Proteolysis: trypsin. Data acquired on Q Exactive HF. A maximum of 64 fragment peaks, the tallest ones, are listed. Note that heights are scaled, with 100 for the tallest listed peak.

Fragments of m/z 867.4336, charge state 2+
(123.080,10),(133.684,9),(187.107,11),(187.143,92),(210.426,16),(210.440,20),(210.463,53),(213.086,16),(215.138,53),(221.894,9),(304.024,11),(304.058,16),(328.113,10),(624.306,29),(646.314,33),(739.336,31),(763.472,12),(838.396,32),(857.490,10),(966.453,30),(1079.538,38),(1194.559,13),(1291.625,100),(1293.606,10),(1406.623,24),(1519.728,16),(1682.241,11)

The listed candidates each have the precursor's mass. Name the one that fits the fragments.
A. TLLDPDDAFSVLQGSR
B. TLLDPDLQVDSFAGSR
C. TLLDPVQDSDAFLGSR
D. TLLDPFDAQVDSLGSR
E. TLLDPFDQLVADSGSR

Best fit: B
Totals of matched b and y ions: 6 for A, 10 for B, 5 for C, 5 for D and 5 for E.

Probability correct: 90%
What each peak is: 624.31 is y6, 739.34 is y7, 838.40 is y8, 966.45 is y9, 1079.54 is y10, 1194.56 is y11, 1291.63 is y12, 646.31 is y12++, 1406.62 is y13, 1519.73 is y14, 215.14 is b2, 187.14 is a2, 213.09 is int(DP), 328.11 is int(DPD)